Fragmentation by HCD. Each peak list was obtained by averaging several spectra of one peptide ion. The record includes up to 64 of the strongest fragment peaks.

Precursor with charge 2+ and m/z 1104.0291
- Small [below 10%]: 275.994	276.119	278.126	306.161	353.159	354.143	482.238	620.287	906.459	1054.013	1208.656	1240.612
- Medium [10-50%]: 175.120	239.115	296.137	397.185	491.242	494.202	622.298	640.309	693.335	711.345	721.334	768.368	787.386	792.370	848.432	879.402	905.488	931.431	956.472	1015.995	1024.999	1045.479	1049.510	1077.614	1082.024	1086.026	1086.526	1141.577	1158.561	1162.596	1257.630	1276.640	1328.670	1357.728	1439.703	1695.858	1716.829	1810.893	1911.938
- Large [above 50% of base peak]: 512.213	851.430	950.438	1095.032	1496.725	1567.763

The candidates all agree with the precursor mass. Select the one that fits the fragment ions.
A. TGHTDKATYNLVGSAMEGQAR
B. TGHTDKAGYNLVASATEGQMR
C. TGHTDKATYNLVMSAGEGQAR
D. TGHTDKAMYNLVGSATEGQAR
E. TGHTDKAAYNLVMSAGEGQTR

Which one? B, TGHTDKAGYNLVASATEGQMR.

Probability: 0.99
Fragment matches: 175.120 y(1); 306.161 y(2); 491.242 y(4); 620.287 y(5); 721.334 y(6); 792.370 y(7); 879.402 y(8); 950.438 y(9); 1049.510 y(10); 1162.596 y(11); 1276.640 y(12); 1439.703 y(13); 1496.725 y(14); 1567.763 y(15); 1695.858 y(16); 848.432 y(16)++; 1810.893 y(17); 1911.938 y(18); 956.472 y(18)++; 1024.999 y(19)++; 296.137 b(3); 397.185 b(4); 512.213 b(5); 640.309 b(6); 711.345 b(7); 768.368 b(8); 931.431 b(9); 1045.479 b(10); 1158.561 b(11); 1257.630 b(12); 1328.670 b(13); 1716.829 b(17); 1015.995 y(19)-H2O++; 278.126 b(3)-H2O; 494.202 b(5)-H2O; 622.298 b(6)-H2O; 693.335 b(7)-H2O; 1240.612 b(12)-NH3; 1095.032 prec-H2O++; 239.115 HT internal; 354.143 HTD internal; 482.238 HTDK internal